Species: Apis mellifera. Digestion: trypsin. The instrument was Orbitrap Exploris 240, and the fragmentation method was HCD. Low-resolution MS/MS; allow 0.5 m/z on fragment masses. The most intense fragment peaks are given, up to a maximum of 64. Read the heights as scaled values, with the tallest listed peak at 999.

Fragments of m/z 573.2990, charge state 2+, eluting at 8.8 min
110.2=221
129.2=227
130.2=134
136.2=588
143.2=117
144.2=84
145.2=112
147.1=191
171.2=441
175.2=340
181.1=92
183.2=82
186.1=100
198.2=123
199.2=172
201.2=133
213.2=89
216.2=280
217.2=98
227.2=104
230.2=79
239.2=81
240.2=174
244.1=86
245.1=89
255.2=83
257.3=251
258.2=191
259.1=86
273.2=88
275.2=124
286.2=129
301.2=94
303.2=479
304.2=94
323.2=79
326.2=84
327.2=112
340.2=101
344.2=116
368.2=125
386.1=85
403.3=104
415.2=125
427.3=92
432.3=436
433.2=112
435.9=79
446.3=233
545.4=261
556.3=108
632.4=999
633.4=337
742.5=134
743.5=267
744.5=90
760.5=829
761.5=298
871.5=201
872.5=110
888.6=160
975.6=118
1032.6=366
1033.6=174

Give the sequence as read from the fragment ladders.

Precursor: m/z 573.2990; charge: 2+; neutral mass: 1144.583 Da.

y-ion series, C-terminus onward, starting at 19.018 (water plus a proton):
y1 175.2: +156.2 = R
y2 303.2: +128.0 = K/Q
y3 432.3: +129.1 = E
y4 545.4: +113.1 = L/I
y5 632.4: +87.0 = S
y6 760.5: +128.1 = K/Q
y7 888.6: +128.1 = K/Q
y8 975.6: +87.0 = S
y9 1032.6: +57.0 = G
MH+ minus the last y ion: 113.0 = L/I

From the N-terminus, the b series, with one proton (1.007) as its origin:
b2 171.2: +170.2 = a gap (could be A + V, or G + L/I, in either order)
b3 258.2: +87.0 = S
b4 386.1: +127.9 = K/Q

Result: LGSQQSIEQR, 1144.584 Da (calculated). These steps cannot tell L from I or K from Q.

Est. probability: 99%
Peak annotations: y1 (175.2) | y2 (303.2) | y3 (432.3) | y4 (545.4) | y5 (632.4) | y6 (760.5) | y7 (888.6) | y8 (975.6) | y9 (1032.6) | b2 (171.2) | b3 (258.2) | b4 (386.1) | y2-NH3 (286.2) | y3-NH3 (415.2) | y6-NH3 (743.5) | y7-NH3 (871.5) | y7-H2O^2+ (435.9) | b3-H2O (240.2) | b4-H2O (368.2) | a2 (143.2) | a3 (230.2) | y3 13C (433.2) | y5 13C (633.4) | y6-NH3 13C (744.5) | y6 13C (761.5) | y7-NH3 13C (872.5) | y9 13C (1033.6)